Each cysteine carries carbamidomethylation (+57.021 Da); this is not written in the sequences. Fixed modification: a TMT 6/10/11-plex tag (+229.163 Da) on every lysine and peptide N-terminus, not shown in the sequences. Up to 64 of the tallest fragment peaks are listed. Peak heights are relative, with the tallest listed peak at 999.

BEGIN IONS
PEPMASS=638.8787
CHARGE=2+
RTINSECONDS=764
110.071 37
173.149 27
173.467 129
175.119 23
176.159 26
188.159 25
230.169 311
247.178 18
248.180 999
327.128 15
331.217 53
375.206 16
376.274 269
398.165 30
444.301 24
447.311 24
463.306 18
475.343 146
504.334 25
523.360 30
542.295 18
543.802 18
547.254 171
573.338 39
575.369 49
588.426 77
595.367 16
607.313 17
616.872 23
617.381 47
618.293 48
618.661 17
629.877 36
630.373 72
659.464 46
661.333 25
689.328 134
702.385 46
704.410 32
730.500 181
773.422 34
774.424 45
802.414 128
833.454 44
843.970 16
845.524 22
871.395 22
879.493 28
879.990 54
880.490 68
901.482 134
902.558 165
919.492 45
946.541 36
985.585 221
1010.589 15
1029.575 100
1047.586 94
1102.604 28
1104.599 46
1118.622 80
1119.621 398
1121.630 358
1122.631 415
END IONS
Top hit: TLEEAQK (prob. 0.99)
Error: -0.9 ppm | Explained intensity: 19% | From protein: Sec20 C-terminal domain-containing protein (CTHT_0054270, G0SBP1) | Residues: 126-132 | Protein's organism: Chaetomium thermophilum | Precursor neutral mass: 1275.743 Da | Residues the ladder does not order: none
Peak annotations: whole tag 230.169, b1 331.217, y1 376.274, b2 444.301, y2 504.334, b3 573.338, y3 575.369, parent-H2O²⁺ 629.877, b4 702.385, y4 704.410, b5 773.422, y5 833.454, b6 901.482, y6 946.541

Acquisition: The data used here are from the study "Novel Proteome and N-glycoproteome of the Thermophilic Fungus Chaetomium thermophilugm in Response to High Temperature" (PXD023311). The sample derives from Thermochaetoides thermophila. Experimental condition: strain: CGMCC 3.17990; material: mycelium; medium: CCM medium; time: 3 days growth; temperature: 30, 50 and 55 °C mixed in one TMT set; fraction: 9. Peptides were produced with trypsin as the protease. MS/MS on Q Exactive Plus, fragmentation by HCD.